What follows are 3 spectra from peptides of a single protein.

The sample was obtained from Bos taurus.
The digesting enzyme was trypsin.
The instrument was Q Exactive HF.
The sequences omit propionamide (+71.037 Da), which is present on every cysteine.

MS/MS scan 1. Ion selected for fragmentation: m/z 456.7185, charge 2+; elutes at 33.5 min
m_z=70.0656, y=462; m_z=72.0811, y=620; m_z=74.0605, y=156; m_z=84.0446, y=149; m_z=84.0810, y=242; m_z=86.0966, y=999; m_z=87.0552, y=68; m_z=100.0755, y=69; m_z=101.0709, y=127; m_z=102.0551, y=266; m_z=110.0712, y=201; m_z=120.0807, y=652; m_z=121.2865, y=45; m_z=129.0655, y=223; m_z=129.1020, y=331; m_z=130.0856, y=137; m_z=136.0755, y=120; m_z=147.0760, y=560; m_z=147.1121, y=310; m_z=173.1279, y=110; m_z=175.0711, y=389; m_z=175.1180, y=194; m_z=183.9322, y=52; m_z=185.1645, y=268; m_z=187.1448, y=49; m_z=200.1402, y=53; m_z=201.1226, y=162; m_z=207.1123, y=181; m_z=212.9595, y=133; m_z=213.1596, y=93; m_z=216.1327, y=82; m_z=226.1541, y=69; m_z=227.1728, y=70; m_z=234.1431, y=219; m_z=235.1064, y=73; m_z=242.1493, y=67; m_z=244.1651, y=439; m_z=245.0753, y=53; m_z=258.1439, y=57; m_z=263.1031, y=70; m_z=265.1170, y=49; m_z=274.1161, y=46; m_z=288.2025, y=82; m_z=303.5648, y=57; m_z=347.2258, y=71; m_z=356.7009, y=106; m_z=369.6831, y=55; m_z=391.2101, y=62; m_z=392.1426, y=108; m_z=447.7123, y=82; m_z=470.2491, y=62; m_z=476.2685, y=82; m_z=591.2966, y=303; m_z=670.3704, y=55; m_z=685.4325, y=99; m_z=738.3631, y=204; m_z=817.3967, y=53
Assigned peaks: 147.1121 = y1; 234.1431 = y2; 347.2258 = y3; 476.2685 = y4; 591.2966 = y5; 738.3631 = y6; 369.6831 = y6^2; 175.0711 = b2; 129.1020 = y1-18; 130.0856 = y1-17; 216.1327 = y2-18; 147.0760 = a2; 447.7123 = precursor-18^2; 173.1279 = int LS-28; 201.1226 = int LS; 207.1123 = int SF-28; 235.1064 = int SF; 245.0753 = int DE; 263.1031 = int FD; 392.1426 = int FDE; 84.0446 = imm. E-18; 84.0810 = imm. K-17; 86.0966 = imm. L/I; 102.0551 = imm. E; 120.0807 = imm. F
What it could be:
#1 SSFDELSK (99%)

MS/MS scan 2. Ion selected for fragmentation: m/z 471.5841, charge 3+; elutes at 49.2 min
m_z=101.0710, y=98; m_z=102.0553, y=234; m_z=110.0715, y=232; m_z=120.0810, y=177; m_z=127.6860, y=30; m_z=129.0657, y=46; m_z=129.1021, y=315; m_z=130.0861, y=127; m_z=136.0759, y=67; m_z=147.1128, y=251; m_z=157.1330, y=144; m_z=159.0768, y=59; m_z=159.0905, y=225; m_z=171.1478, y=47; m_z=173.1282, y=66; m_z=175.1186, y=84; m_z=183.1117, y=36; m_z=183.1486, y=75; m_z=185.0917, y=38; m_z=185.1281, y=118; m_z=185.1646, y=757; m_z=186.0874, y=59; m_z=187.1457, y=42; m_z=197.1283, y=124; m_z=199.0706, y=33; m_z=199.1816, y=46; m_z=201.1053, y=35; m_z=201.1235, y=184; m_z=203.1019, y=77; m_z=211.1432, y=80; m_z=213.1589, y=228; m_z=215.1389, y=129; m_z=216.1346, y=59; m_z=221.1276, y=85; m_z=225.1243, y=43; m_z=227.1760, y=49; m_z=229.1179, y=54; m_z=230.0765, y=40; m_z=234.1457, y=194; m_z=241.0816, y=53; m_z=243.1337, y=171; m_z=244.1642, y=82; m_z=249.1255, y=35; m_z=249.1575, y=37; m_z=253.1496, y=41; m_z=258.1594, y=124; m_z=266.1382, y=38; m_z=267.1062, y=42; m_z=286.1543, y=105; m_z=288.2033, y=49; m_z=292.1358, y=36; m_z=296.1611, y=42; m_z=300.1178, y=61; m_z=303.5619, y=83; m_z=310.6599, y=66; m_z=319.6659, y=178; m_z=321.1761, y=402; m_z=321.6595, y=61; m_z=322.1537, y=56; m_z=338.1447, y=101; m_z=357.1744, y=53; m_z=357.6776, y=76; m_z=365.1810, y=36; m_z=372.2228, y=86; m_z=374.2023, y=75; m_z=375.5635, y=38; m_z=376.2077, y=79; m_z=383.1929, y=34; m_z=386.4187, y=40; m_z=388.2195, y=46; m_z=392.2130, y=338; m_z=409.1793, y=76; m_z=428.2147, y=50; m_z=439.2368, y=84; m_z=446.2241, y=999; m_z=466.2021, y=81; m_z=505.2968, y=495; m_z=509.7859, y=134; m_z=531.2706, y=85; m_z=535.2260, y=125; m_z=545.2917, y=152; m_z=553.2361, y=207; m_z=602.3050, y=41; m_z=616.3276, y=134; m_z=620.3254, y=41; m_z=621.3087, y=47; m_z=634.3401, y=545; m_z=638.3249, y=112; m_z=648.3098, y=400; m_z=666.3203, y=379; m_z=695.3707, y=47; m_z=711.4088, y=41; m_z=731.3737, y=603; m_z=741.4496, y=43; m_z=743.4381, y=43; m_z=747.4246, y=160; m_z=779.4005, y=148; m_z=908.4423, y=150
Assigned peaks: 147.1128 = y1; 234.1457 = y2; 321.1761 = y3; 392.2130 = y4; 505.2968 = y5; 253.1496 = y5^2; 634.3401 = y6; 747.4246 = y7; 338.1447 = b3; 409.1793 = b4; 466.2021 = b5; 553.2361 = b6; 666.3203 = b7; 779.4005 = b8; 908.4423 = b9; 129.1021 = y1-18; 130.0861 = y1-17; 216.1346 = y2-18; 374.2023 = y4-18; 616.3276 = y6-18; 535.2260 = b6-18; 648.3098 = b7-18; 638.3249 = a7; 102.0553 = imm. E; 110.0715 = imm. H
What it could be:
#1 AEHAGSLLELASSK (99%)

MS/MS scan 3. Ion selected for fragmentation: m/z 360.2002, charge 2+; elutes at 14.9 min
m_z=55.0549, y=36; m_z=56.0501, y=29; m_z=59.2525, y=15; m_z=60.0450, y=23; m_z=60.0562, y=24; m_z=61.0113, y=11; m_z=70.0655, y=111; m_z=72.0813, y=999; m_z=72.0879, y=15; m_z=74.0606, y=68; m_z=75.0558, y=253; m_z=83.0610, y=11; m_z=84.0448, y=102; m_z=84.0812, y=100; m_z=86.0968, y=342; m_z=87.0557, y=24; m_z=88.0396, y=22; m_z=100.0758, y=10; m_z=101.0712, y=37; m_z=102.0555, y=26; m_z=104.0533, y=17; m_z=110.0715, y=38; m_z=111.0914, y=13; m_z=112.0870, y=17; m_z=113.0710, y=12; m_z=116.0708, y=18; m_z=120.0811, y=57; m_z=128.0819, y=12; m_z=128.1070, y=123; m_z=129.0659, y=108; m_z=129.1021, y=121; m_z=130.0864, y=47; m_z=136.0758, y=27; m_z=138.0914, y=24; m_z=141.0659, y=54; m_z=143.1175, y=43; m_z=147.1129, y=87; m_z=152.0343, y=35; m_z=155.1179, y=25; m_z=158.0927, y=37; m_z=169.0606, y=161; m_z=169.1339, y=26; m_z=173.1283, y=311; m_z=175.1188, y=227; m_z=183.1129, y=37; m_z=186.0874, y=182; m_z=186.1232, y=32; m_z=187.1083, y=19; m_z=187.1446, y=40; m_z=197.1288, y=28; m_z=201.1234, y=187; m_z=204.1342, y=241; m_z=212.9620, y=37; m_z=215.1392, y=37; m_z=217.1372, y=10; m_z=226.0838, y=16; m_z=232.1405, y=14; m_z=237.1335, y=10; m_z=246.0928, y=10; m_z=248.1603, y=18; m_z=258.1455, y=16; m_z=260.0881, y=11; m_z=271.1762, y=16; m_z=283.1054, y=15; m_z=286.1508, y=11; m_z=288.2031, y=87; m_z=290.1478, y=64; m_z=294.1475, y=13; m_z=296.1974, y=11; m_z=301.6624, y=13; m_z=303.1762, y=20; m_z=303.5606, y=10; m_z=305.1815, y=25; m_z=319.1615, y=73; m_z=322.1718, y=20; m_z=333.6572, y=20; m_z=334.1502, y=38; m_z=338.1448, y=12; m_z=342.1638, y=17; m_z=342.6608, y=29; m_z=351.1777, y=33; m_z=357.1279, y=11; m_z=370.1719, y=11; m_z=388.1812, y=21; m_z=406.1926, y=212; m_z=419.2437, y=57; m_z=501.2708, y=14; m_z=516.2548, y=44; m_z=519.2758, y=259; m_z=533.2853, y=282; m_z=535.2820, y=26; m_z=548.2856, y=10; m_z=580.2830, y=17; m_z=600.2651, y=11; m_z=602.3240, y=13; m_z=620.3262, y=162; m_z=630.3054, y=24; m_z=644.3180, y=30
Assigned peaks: 147.1129 = y1; 204.1342 = y2; 319.1615 = y3; 406.1926 = y4; 519.2758 = y5; 620.3262 = y6; 201.1234 = b2; 129.1021 = y1-18; 130.0864 = y1-17; 186.1232 = y2-18; 187.1083 = y2-17; 388.1812 = y4-18; 501.2708 = y5-18; 301.6624 = y6-18^2; 183.1129 = b2-18; 296.1974 = b3-18; 173.1283 = a2; 187.1446 = int TI-28; 197.1288 = int TI-18; 215.1392 = int TI; 260.0881 = int SDG; 60.0450 = imm. S; 72.0813 = imm. V; 74.0606 = imm. T; 84.0812 = imm. K-17; 86.0968 = imm. L/I; 88.0396 = imm. D
What it could be:
#1 VTISDGK (99%)

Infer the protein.
Ubiquitin protein ligase E3 component n-recognin 4 (UBR4, A0AAA9TU63).